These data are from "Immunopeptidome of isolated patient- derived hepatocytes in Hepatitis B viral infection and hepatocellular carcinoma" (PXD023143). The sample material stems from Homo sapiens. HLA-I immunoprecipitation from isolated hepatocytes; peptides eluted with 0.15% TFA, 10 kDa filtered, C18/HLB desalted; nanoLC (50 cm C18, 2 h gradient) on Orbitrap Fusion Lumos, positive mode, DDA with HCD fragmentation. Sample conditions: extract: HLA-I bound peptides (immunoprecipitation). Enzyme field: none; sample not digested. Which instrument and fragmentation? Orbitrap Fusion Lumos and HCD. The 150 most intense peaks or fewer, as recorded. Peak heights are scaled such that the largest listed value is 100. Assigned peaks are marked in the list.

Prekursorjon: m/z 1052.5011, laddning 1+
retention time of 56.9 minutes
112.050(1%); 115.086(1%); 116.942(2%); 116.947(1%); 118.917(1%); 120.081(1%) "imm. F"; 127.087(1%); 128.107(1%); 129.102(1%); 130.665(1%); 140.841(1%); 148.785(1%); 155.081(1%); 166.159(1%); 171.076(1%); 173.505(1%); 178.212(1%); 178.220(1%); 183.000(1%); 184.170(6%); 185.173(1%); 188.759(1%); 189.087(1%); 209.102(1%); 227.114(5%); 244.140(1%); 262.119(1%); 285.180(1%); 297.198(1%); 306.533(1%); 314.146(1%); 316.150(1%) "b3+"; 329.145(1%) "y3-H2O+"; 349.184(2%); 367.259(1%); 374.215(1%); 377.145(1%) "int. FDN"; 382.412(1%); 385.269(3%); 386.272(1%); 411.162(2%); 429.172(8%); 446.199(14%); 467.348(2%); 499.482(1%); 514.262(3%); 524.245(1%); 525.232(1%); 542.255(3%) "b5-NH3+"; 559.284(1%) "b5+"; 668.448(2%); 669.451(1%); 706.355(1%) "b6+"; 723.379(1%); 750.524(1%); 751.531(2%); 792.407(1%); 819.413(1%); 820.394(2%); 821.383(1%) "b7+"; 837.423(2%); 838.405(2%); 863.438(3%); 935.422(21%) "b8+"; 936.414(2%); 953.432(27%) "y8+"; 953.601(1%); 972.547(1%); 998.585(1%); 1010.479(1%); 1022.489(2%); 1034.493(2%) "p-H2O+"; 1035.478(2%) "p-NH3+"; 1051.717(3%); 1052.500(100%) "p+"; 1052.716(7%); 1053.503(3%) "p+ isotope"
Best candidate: VSERSFDNV
Est. probability: 0.95
Alternative assignments: none close
Theoretical neutral mass: 1051.4934 Da
Mass error: +0.4 ppm
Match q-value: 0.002
Protein match: Beta-crystallin A3 (CRYBA1, P05813)
Residues: 55-63
Protein's organism: Homo sapiens
Observed mass: 1051.494 Da
Residues whose order the peaks leave open: S2-E3, R4-S5